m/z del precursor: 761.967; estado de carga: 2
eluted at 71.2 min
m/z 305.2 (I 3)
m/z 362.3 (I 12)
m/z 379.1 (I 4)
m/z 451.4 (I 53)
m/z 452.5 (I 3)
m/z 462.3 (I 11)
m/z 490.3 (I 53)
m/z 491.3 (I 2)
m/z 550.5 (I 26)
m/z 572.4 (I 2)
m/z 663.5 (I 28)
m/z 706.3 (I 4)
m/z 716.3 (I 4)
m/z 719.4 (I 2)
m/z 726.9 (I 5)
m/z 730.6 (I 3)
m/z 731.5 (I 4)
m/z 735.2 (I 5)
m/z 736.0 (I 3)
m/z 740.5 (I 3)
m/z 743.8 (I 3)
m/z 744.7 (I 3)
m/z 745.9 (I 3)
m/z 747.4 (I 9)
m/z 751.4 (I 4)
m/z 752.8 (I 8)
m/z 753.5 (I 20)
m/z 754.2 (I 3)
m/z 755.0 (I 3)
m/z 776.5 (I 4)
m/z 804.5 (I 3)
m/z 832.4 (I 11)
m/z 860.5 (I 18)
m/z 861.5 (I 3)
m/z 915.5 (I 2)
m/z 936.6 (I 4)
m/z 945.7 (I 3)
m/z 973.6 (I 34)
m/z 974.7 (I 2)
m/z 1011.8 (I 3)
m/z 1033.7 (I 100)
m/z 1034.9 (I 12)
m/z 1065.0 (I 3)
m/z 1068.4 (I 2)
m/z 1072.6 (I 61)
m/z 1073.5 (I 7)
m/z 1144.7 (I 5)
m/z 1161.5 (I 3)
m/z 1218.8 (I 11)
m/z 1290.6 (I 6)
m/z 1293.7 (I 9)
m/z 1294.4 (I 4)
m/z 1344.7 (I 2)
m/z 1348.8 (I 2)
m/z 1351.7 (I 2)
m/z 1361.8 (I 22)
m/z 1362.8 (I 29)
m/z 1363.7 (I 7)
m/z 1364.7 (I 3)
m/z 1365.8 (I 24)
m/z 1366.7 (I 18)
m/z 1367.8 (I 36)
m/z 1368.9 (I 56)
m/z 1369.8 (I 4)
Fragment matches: 1033.7 (y6) | 1072.6 (b7) | 490.3 (b2) | 451.4 (y1) | 973.6 (b6) | 663.5 (y3) | 550.5 (y2) | 860.5 (b5) | 1034.9 (y6 13C) | 362.3 (b1) | 832.4 (a5) | 462.3 (a2) | 747.4 (b4) | 752.8 (parent-H2O^2) | 1073.5 (b7 13C) | 1144.7 (y7-NH3) | 936.6 (y5) | 776.5 (y4) | 452.5 (y1 13C) | 861.5 (b5 13C) | 719.4 (a4) | 974.7 (b6 13C) | 491.3 (b2 13C)
ID: [TMTpro]-GQPC[Carbamidomethyl]ILVK[TMTpro], 0.99
PTMs: a TMTpro tag on the N-terminus, carbamidomethylation on C4 and a TMTpro tag on K8 | Elemental formula: C56[13C]14H121N13[15N]4O17S | Calculated monoisotopic mass: 1521.9198 Da | Cleavages seen: 7 of 7 | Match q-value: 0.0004 | Protein: Sodium/potassium-transporting ATPase subunit beta-3 (Atp1b3, P97370) | Residues: 167-174 | Observed mass: 1521.919 Da | Residues whose order the peaks leave open: none

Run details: Source species: Mus musculus. Experimental condition: material: retina; mixed conditions: nine mouse strains at 4, 12 and 18 months, both sexes, plus pooled carrier channel. Digestion protease: trypsin. Acquisition details: instrument Orbitrap Eclipse, fragmentation CID. Fragment masses are of low resolution, good to about 0.5 m/z.